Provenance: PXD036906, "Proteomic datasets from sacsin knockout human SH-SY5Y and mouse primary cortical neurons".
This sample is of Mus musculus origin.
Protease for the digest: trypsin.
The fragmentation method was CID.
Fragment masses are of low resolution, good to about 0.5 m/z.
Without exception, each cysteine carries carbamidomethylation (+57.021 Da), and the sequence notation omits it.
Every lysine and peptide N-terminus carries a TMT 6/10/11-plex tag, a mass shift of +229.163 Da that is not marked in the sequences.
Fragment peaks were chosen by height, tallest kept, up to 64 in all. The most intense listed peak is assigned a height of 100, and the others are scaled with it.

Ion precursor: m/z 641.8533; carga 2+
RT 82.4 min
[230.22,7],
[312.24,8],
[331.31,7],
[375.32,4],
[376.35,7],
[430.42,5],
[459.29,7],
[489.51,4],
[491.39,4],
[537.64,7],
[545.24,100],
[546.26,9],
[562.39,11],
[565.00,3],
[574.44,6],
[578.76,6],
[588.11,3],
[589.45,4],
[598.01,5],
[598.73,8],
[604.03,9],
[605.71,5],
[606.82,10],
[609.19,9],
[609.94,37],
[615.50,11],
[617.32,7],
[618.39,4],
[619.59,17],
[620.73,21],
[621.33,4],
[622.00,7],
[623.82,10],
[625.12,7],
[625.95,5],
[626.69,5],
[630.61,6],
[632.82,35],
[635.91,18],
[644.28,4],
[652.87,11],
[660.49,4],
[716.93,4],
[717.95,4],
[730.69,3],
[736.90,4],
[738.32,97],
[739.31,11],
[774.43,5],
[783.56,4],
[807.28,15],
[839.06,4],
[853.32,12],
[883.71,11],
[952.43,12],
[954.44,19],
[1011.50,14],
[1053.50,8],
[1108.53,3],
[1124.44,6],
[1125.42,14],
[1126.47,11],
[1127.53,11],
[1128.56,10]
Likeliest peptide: TVDVYFGPR
Reliability: confident
Alternative assignments: -
Calculated monoisotopic mass: 1281.6920 Da | Intensity explained: 44% | Cleavages seen: 8 of 8 | Source protein: Kin of IRRE-like protein 3 (Kirrel3, Q8BR86) | Position in protein: 328-336 | Residues whose order the peaks leave open: none
Ions assigned: 738.32 is y_6; 853.32 is y_7 +D; 952.43 is y_8 +V; 545.24 is b_3 +TVD; 644.28 is b_4 +V; 807.28 is b_5 +Y; 954.44 is b_6 +F; 1011.50 is b_7 +G; 1108.53 is b_8 +P; 632.82 is precursor-18^2+; 546.26 is b_3 iso1; 739.31 is y_6 iso1